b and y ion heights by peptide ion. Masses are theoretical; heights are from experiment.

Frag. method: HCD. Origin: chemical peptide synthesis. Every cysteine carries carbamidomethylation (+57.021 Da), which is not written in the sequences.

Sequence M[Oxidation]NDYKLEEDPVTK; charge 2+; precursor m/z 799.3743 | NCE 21
147.113 <54> y1,
248.160 <208> y2,
262.086 <61> b2,
347.229 <9> y3,
377.113 <154> b3,
444.282 <999> y4,
540.176 <105> b4,
559.309 <102> y5,
577.737 <12> b9++,
611.322 <42> y10++,
626.264 <35> b10++,
668.271 <43> b5,
675.798 <36> b11++,
688.351 <60> y6,
725.857 <15> y12++,
726.322 <64> b12++,
781.355 <95> b6,
817.394 <101> y7,
910.398 <46> b7,
930.478 <135> y8,
1039.440 <77> b8,
1058.573 <58> y9,
1154.467 <523> b9,
1221.636 <84> y10,
1336.663 <20> y11,
1350.588 <82> b11,
1451.636 <30> b12

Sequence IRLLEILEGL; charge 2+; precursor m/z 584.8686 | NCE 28
132.102 <513> y1,
189.123 <999> y2,
270.192 <35> b2,
313.205 <27> b5++,
318.166 <198> y3,
369.747 <105> b6++,
383.277 <19> b3,
426.289 <89> b7++,
431.250 <100> y4,
490.811 <55> b8++,
496.361 <98> b4,
519.321 <24> b9++,
544.334 <19> y5,
625.403 <393> b5,
673.377 <5> y6,
738.487 <832> b6,
851.571 <760> b7,
899.545 <1> y8,
980.614 <752> b8,
1037.635 <287> b9,
1055.646 <11> y9

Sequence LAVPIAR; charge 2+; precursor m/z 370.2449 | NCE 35
175.119 <739> y1,
185.128 <567> b2,
228.650 <163> y4++,
246.156 <71> y2,
278.184 <55> y5++,
359.240 <163> y3,
456.293 <999> y4,
555.361 <197> y5,
626.398 <150> y6

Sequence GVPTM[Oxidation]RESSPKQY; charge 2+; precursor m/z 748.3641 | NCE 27
157.097 <33> b2,
182.081 <5> y1,
254.150 <5> b3,
310.140 <96> y2,
355.198 <3> b4,
419.701 <2> y7++,
438.235 <20> y3,
481.224 <4> b9++,
502.233 <4> b5,
529.750 <8> b10++,
535.287 <145> y4,
571.269 <44> y9++,
593.798 <63> b11++,
621.793 <4> y10++,
622.320 <27> y5,
657.827 <424> b12++,
658.334 <179> b6,
670.319 <999> y11++,
709.352 <18> y6,
719.853 <5> y12++,
787.377 <24> b7,
838.394 <6> y7,
874.409 <30> b8,
961.441 <121> b9,
994.495 <8> y8,
1141.531 <7> y9,
1186.589 <103> b11,
1242.578 <13> y10,
1339.631 <43> y11

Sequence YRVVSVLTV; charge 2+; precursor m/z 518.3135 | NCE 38
118.086 <236> y1,
219.134 <609> y2,
303.174 <16> b5++,
320.172 <95> b2,
332.218 <12> y3,
419.240 <45> b3,
459.774 <20> b8++,
518.309 <80> b4,
518.318 <80> y5,
605.341 <446> b5,
704.409 <999> b6,
817.493 <467> b7,
918.541 <58> b8